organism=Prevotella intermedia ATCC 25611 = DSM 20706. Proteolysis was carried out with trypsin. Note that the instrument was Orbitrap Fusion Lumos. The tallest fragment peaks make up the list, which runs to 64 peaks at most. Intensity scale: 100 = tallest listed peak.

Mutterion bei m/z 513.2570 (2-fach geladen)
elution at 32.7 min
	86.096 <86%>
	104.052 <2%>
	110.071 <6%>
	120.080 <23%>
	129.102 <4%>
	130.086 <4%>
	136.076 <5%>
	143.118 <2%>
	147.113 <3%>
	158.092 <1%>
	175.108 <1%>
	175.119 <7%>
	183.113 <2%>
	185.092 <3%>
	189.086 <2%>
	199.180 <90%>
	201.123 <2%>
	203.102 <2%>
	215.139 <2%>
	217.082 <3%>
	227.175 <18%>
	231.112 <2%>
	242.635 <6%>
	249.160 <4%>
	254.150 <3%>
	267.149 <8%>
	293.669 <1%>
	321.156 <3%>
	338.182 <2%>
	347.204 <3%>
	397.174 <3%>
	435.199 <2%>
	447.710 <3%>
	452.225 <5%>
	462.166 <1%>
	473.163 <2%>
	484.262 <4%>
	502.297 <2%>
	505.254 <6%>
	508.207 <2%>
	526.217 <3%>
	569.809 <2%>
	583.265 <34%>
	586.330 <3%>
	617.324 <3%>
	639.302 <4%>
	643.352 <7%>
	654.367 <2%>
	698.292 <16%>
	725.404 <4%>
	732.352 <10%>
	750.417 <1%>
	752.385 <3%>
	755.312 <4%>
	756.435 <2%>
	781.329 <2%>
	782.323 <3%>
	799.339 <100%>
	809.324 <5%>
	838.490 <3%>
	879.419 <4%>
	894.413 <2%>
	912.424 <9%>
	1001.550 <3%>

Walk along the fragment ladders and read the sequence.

Neutral precursor mass: 1024.499 Da, from m/z 513.2570 at charge 2+.

With water plus a proton (19.018) as the starting point, the y ladder from the C-terminus reads:
y1 175.119: +156.101 = R
y2 338.182: +163.063 = Y
y3 452.225: +114.043 = N
y4 583.265: +131.040 = M
y5 698.292: +115.027 = D
y6 799.339: +101.047 = T
y7 912.424: +113.085 = L/I
Taking the last y ion from MH+ leaves 113.08 = L/I

Record: peptide LITDMNYR, matched; mass 1024.501 Da, calculated. The mass differences alone cannot distinguish L from I.

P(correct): 99%
Peak annotations:
175.119 → y1
338.182 → y2
452.225 → y3
583.265 → y4
698.292 → y5
799.339 → y6
912.424 → y7
227.175 → b2
158.092 → y1-NH3
321.156 → y2-NH3
435.199 → y3-NH3
781.329 → y6-H2O
894.413 → y7-H2O
447.710 → y7-H2O^2
199.180 → a2
189.086 → TD-CO internal
215.139 → IT internal
217.082 → TD internal
462.166 → TDMN internal
86.096 → Imm-L/I
104.052 → Imm-M
136.076 → Imm-Y
Likely interfering peptide: FFDDNQIK [z=2] - y1 147.113, y4 502.297, y5 617.324, y6 732.352, y7 879.419